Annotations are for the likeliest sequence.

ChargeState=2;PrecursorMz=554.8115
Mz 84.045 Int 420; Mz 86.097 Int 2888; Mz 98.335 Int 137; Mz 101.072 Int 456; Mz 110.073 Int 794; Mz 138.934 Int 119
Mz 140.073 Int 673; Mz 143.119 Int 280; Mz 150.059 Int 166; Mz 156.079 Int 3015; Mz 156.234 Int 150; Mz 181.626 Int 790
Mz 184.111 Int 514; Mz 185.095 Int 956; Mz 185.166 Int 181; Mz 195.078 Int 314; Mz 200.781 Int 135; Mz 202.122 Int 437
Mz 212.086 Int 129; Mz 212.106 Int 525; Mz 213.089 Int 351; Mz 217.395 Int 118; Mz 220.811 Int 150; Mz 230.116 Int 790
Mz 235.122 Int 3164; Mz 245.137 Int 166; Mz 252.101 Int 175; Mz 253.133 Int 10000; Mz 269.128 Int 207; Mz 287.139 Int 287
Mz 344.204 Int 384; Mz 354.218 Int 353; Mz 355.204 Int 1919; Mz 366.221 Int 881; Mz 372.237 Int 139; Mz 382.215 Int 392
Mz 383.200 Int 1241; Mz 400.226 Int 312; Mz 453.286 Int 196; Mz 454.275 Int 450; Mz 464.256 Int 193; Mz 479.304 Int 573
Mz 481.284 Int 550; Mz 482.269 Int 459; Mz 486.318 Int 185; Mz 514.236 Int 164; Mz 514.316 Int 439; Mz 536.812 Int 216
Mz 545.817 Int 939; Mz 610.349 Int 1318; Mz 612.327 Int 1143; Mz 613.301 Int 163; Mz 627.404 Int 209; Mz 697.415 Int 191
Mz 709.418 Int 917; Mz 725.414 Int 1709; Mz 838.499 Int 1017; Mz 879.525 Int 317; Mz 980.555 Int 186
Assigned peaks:
y1 +H	156.08
y2 +P	253.13
y3 +L	366.22
y4 +L	479.30
y5 +M	610.35
y6 +V	709.42
y8 +GL	879.53
b2 +QT	230.12
b3 +G	287.14
b4 +L	400.23
y2-H2O	235.12
b2-H2O	212.11
b2-NH3	213.09
b3-H2O	269.13
b4-H2O	382.22
b4-NH3	383.20
b5-H2O	481.28
b5-NH3	482.27
b6-H2O	612.33
b7-H2O	725.41
b8-H2O	838.50
a1	101.07
a2	202.12
prec-H2O++	545.82
internal-ML	245.14
internal-LVM	344.20
Imm-Q-NH3	84.05
Imm-L/I	86.10
Imm-H	110.07
Possible identities:
  QTGLVMLLPH	0.99
PTMs: none
Theoretical neutral mass: 1107.6111 Da
Bond coverage: 8 of 9
Termini: one end was not made by the enzyme

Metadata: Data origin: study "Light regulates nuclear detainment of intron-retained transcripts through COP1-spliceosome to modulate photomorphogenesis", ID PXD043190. organism=Arabidopsis thaliana. Experimental condition: genotype: DCS2 overexpression (YFP tag); treatment: immunoprecipitation bait DCS2 (YFP tag). The protease used was trypsin. Instrument: Orbitrap Fusion, HCD.